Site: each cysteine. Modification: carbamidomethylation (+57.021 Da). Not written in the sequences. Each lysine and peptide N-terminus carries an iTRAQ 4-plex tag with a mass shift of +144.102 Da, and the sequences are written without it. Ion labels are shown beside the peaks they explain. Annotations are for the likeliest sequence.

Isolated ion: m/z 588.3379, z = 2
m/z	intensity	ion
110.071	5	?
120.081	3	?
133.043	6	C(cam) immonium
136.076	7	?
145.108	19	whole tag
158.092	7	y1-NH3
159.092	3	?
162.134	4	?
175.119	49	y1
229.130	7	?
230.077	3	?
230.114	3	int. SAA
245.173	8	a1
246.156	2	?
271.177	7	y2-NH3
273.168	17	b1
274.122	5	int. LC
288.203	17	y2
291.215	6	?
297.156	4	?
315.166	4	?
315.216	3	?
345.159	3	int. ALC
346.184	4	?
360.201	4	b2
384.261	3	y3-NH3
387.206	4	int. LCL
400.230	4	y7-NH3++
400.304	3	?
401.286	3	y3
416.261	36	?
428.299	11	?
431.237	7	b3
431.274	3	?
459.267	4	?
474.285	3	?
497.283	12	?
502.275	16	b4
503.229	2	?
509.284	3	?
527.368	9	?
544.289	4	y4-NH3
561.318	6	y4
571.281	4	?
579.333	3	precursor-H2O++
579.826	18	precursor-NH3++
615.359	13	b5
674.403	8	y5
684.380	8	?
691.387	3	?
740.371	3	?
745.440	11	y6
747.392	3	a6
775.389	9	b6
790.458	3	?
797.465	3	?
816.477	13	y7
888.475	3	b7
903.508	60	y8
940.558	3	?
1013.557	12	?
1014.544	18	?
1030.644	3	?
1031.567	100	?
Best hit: QSAALCLLR (confidence 99%)
Share of listed intensity explained: 53%
Neutral mass: 1174.661 Da
Residues the ladder does not order: none

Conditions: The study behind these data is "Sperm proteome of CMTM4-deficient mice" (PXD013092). The material is from Mus musculus. Experimental condition: material: sperm; itraq mix: Cmtm4 knockout and wild type. Digest: trypsin. Data were collected on Q Exactive.